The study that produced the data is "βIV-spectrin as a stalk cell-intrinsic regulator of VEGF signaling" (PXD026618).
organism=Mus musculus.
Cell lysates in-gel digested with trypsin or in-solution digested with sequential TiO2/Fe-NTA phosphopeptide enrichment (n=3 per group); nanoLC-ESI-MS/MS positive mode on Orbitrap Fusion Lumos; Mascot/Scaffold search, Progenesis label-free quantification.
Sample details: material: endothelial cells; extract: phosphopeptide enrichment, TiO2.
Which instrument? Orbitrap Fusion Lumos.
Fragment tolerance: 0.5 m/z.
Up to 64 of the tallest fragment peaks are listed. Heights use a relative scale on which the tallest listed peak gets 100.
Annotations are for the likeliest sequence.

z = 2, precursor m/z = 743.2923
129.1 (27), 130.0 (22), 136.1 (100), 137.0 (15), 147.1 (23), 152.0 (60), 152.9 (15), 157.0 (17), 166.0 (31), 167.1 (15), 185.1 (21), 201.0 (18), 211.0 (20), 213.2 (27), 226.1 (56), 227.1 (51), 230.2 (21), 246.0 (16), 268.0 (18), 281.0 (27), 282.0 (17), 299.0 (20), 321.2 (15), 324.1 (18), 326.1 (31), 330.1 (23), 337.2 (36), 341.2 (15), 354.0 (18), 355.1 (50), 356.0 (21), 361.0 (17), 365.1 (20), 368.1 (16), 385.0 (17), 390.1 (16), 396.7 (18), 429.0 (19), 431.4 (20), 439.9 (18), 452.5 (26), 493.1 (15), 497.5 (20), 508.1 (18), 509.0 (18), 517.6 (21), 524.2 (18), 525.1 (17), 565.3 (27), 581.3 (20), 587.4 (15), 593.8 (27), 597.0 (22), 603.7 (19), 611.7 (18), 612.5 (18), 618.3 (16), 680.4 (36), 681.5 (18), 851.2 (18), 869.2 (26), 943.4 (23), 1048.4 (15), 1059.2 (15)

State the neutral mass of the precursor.
The value is 1484.570 Da, the product of (m/z − 1.00728) and 2.

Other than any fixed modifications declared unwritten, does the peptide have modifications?
Yes, phosphorylation on S8.

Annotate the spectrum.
[(166.0, "y1 +F"), (281.0, "y2 +D"), (226.1, "b2 +KP"), (355.1, "b3 +E"), (565.3, "b5 +PL"), (680.4, "b6 +D"), (493.1, "y4-NH3"), (337.2, "b3-H2O"), (611.7, "b11-H3PO4^2"), (681.5, "b6 isotope")]

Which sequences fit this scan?
KPEPLDES[Phospho]DNDF
Reliability: high

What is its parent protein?
Clusterin-associated protein 1 (Cluap1, Q8R3P7), residues 402 to 413.

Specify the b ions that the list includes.
b2, b3, b5 and b6.

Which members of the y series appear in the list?
y1 and y2.